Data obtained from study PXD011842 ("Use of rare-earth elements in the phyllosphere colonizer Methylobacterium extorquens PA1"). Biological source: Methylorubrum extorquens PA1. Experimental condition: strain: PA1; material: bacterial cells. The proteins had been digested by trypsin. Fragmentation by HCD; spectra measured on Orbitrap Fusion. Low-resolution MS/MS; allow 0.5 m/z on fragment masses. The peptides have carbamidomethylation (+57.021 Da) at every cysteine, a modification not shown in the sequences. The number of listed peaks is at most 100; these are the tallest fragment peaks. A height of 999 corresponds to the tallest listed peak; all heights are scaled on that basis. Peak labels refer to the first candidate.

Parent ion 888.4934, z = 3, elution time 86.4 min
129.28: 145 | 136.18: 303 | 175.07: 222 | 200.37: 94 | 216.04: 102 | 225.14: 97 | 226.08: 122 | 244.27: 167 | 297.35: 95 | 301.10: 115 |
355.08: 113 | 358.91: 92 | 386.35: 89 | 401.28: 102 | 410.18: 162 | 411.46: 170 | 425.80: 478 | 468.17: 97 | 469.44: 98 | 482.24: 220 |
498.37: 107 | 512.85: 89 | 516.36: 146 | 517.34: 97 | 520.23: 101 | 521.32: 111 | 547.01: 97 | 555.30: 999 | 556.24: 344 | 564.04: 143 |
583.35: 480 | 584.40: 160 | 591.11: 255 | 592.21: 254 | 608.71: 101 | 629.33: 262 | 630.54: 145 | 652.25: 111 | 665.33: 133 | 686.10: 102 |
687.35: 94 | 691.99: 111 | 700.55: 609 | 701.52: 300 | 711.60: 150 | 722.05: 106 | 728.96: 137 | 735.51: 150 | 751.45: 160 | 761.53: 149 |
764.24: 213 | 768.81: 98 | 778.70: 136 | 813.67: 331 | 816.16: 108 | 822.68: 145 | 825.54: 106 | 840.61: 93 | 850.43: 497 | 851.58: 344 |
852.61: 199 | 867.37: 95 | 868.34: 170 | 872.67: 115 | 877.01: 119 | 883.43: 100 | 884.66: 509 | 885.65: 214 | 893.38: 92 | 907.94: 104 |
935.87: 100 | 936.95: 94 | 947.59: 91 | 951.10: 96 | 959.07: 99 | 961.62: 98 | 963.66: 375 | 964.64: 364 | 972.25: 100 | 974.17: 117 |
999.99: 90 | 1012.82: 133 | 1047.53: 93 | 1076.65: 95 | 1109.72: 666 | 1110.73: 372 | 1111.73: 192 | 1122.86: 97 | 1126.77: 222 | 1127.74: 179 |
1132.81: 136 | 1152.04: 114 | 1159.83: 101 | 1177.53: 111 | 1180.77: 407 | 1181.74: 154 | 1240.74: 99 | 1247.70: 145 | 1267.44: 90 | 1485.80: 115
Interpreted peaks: 175.07: y1 +R; 401.28: y3 +LI; 516.36: y4 +D; 629.33: y5 +I; 700.55: y6 +A; 813.67: y7 +I; 884.66: y8 +A; 1012.82: y9 +Q; 1109.72: y10 +P; 1180.77: y11 +A; 591.11: y11++; 907.94: y17++; 583.35: b5; 751.45: b7 +PA; 850.43: b8 +V; 425.80: b8++; 963.66: b9 +I; 1126.77: b10 +Y; 564.04: b10++; 1240.74: b12 +GG; 498.37: y4-H2O; 555.30: y10++ or a5; 136.18: imm. Y; 584.40: b5 M+1; 701.52: y6 M+1; 851.58: b8 M+1; 885.65: y8 M+1; 1110.73: y10 M+1; 1127.74: b10 M+1; 1181.74: y11 M+1
Assignment: RQGQIPAVIYGGN[Deamidated]QAPQAIAIDLIR (0.65); alternatively RQGQIPAVIYGGNQ[Deamidated]APQAIAIDLIR (0.25)
Too few site-determining ions to place the modification firmly.
Protein match: Large ribosomal subunit protein bL25 (rplY, A9W5L4); Position in protein: 25-49; Neutral mass: 2662.458 Da